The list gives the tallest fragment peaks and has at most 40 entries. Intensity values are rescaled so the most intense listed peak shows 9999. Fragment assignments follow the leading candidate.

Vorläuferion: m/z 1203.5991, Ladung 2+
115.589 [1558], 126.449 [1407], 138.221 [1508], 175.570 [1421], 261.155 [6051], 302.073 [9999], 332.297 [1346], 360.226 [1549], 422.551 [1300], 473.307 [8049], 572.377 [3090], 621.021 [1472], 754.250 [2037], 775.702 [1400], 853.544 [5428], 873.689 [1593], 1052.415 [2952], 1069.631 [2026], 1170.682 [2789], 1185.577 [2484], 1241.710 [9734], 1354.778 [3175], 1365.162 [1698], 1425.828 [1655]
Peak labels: y2 261.155 | y3 360.226 | y4 473.307 | y5 572.377 | y8 853.544 | y10 1069.631 | y11 1170.682 | y12 1241.710 | y13 1354.778 | y14 1425.828 | b10 1052.415
Call: DIYDTDGSNAIATSEPLAVLVNK 0.90
Mods: none; Theoretical neutral mass: 2405.1962 Da; Error: -5.2 ppm; Backbone bonds with an ion: 10 of 22; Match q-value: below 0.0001; Measured neutral mass: 2405.184 Da

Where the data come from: Sample from Arabidopsis thaliana. Sample conditions: strain: Columbia-0; genotype: wild type. Proteins were subjected to digestion with trypsin. Fragment spectra were generated by HCD and measured on Q Exactive HF.